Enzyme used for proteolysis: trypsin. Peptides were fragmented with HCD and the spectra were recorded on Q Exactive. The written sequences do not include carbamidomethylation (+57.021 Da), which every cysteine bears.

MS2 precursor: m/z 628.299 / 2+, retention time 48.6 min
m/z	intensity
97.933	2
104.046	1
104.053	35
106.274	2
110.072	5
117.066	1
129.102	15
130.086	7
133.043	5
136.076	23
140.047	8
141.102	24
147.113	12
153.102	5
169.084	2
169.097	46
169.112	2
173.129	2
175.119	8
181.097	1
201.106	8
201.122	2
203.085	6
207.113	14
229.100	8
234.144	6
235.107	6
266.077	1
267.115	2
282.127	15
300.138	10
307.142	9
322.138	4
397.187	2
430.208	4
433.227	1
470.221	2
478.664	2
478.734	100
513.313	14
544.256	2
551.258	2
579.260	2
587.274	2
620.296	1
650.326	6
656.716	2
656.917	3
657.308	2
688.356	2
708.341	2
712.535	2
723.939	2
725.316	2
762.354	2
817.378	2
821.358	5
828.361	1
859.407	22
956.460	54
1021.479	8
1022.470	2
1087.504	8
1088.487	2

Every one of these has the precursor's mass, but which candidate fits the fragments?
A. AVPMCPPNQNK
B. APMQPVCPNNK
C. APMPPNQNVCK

Best fit: C

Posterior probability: 99%
Explained peaks: [(147.113, "y1"), (307.142, "y2"), (762.354, "y6"), (859.407, "y7"), (430.208, "y7++"), (956.460, "y8"), (478.734, "y8++"), (1087.504, "y9"), (544.256, "y9++"), (169.097, "b2"), (300.138, "b3"), (397.187, "b4"), (129.102, "y1-H2O"), (130.086, "y1-NH3"), (470.221, "y8-NH3++"), (282.127, "b3-H2O"), (141.102, "a2"), (201.106, "int(PM-CO)"), (229.100, "int(PM)"), (551.258, "int(PPNQN)"), (650.326, "int(PPNQNV)"), (104.053, "immonium M"), (133.043, "immonium C(cam)")]